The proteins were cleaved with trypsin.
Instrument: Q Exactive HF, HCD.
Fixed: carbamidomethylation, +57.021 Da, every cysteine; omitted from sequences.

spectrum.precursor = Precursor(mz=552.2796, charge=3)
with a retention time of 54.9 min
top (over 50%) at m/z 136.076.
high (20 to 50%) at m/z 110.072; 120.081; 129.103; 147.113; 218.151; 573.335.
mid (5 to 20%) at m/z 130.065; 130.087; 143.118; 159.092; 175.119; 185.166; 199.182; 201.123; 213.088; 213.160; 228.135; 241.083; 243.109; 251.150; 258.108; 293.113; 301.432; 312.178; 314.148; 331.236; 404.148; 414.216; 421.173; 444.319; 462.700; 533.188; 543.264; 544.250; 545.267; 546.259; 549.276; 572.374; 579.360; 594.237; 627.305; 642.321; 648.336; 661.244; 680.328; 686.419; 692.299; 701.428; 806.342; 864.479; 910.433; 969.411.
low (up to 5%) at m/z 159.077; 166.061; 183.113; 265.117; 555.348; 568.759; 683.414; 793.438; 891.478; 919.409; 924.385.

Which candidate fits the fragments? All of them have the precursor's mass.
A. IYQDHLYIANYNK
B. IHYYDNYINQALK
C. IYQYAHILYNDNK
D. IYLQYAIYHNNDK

Answer: B

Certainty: very strong
Explained peaks: 110.072 -> immonium H; 129.103 -> y1-H2O; 130.087 -> y1-NH3; 136.076 -> immonium Y; 147.113 -> y1; 251.150 -> b2; 314.148 -> int(NQA); 331.236 -> y3; 414.216 -> b3; 573.335 -> y5; 686.419 -> y6; 692.299 -> b5; 806.342 -> b6; 969.411 -> b7